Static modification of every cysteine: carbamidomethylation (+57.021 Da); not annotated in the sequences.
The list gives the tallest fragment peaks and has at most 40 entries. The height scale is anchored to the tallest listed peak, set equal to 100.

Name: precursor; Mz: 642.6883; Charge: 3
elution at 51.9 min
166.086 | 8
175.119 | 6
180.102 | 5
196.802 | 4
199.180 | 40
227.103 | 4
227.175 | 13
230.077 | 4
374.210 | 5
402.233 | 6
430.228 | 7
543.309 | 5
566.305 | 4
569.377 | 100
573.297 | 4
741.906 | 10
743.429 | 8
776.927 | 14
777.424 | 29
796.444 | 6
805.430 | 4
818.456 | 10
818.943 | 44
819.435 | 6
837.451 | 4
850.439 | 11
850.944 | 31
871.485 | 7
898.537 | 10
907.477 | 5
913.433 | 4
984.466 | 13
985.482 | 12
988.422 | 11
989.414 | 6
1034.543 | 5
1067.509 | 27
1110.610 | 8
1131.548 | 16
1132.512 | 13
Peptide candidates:
#1 IIM(ox)ATNRPDTLDPALLR	high
Modifications: oxidation on M3; Calculated monoisotopic mass: 1925.0404 Da; Intensity explained: 39%; Protein's organism: Sordaria macrospora; Precursor neutral mass: 1925.043 Da; Residues whose order the peaks leave open: A4-R7, P8-D9, T10-D12, P13-L16
Fragment ions:
166.086 | 8 ?
175.119 | 6 y(1)
180.102 | 5 ?
196.802 | 4 ?
199.180 | 40 a(2)
227.103 | 4 ?
227.175 | 13 b(2)
230.077 | 4 ?
374.210 | 5 b(3)
402.233 | 6 ?
430.228 | 7 ?
543.309 | 5 ?
566.305 | 4 ?
569.377 | 100 y(5)
573.297 | 4 ?
741.906 | 10 ?
743.429 | 8 ?
776.927 | 14 y(14)^2+
777.424 | 29 ?
796.444 | 6 ?
805.430 | 4 ?
818.456 | 10 ?
818.943 | 44 ?
819.435 | 6 ?
837.451 | 4 ?
850.439 | 11 y(15)^2+
850.944 | 31 ?
871.485 | 7 ?
898.537 | 10 y(8)
907.477 | 5 ?
913.433 | 4 ?
984.466 | 13 ?
985.482 | 12 ?
988.422 | 11 ?
989.414 | 6 ?
1034.543 | 5 ?
1067.509 | 27 ?
1110.610 | 8 y(10)
1131.548 | 16 ?
1132.512 | 13 ?

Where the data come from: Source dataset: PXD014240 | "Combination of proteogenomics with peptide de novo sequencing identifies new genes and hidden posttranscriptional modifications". Sample: Sordaria macrospora. Sample conditions: strain: R19027 (wild type); genotype: wild type; genome: PRJNA391581; material: mycelium; time: 7 days; medium: BMM liquid medium; method: trypsin digestion, pH 8. Enzymatic digestion was performed using trypsin.